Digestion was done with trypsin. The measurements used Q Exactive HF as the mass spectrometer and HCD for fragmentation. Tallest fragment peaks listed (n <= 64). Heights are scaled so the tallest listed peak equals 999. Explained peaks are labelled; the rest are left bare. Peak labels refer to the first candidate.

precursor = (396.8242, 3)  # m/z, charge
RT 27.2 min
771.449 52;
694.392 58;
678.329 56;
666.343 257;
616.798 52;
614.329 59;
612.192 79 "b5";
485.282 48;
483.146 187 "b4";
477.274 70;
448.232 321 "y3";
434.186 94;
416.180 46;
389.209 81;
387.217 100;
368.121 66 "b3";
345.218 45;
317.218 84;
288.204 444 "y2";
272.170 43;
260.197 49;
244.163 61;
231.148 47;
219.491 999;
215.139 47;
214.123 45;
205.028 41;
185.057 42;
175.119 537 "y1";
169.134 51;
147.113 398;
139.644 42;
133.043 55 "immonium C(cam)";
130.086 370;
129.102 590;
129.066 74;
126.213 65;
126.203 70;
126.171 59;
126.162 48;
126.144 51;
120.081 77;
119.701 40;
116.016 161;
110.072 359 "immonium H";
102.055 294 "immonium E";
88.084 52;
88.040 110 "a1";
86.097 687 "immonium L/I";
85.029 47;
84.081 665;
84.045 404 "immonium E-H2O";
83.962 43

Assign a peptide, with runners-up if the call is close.
DDHDEEC[+57.0215]LR
Confidence in the match: 0.99